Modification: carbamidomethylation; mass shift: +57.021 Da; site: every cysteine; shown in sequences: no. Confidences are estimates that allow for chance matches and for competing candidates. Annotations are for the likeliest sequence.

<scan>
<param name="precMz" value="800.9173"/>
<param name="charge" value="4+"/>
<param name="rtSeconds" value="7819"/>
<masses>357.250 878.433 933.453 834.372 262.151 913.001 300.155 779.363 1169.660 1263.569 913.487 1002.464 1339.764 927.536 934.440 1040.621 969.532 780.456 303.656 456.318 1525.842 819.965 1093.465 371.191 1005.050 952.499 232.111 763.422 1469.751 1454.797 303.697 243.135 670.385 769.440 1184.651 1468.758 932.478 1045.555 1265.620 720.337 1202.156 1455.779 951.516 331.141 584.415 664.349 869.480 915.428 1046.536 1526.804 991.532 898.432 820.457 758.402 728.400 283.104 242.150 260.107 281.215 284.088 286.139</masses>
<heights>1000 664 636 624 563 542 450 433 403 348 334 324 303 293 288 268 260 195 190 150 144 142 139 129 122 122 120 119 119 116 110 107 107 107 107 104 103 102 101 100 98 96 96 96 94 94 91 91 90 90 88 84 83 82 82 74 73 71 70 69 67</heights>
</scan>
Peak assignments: 357.250 [y3 +PLK]; 456.318 [y4 +V]; 584.415 [y5 +K]; 927.536 [y8 +DLD]; 1040.621 [y9 +I]; 1169.660 [y10 +E]; 1339.764 [y12 +GL]; 670.385 [y12++]; 1454.797 [y13 +D]; 1525.842 [y14 +A]; 763.422 [y14++]; 819.965 [y15++ +L]; 913.001 [y17++ +GE]; 969.532 [y18++ +I]; 1005.050 [y19++ +A]; 720.337 [b7]; 834.372 [b9 +GG]; 933.453 [b10 +V]; 1093.465 [b11 +C]; 1263.569 [b13 +VA]; 915.428 [b10-H2O]; 242.150 [int. AIG]; 286.139 [int. DGL]; 300.155 [int. IGE]; 331.141 [int. CVA]; 371.191 [int. AIGE]
Best match: KSNDFGAGGVCVAIGELADGLEIDLDKVPLK
Confidence in the match: very strong
Other candidates: n/a
Chemical formula: C140H230N36O47S
Monoisotopic mass: 3199.6435 Da
Explained intensity: 55%
Cleavages seen: 17 of 30
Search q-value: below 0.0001
Protein match: Phosphoribosylformylglycinamidine synthase (IGS65_007835, A0AAX1K1G7)
Organism: Streptococcus mutans
Order taken from the database: K1-A7, G15-E16, G20-L21, D24-D26, P29-K31

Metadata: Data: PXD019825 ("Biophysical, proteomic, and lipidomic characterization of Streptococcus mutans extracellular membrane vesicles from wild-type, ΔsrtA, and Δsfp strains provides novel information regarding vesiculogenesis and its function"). This one is from Streptococcus mutans serotype C. The digesting enzyme was trypsin. Instrument: Q Exactive HF.